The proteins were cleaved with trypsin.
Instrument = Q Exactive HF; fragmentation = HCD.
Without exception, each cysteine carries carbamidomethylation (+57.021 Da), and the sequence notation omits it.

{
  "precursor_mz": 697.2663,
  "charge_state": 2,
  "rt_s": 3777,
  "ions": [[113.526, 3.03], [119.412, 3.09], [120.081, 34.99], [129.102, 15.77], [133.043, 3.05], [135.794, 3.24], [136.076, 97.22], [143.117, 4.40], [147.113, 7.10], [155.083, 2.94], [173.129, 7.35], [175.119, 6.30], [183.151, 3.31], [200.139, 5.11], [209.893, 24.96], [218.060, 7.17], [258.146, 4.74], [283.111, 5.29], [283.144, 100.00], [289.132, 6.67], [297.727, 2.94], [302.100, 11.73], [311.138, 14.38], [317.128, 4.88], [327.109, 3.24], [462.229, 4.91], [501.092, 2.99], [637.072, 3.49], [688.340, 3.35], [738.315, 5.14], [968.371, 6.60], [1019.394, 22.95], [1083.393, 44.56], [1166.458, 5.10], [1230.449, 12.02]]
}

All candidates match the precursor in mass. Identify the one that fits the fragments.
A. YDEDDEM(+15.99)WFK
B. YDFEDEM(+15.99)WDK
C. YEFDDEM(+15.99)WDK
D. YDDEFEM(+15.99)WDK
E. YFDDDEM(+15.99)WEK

Final answer: E, YFDDDEM(+15.99)WEK. Matched b and y ions by option: 2 for A, 3 for B, 2 for C, 2 for D and 7 for E.

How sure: 99%
What each peak is: y1 (147.113) | y3 (462.229) | y5 (738.315) | y7 (968.371) | y8 (1083.393) | y9 (1230.449) | b2 (311.138) | y1-H2O (129.102) | y2-H2O (258.146) | y8-CH4SO (1019.394) | y9-CH4SO (1166.458) | a2 (283.144) | Imm-F (120.081) | Imm-Y (136.076)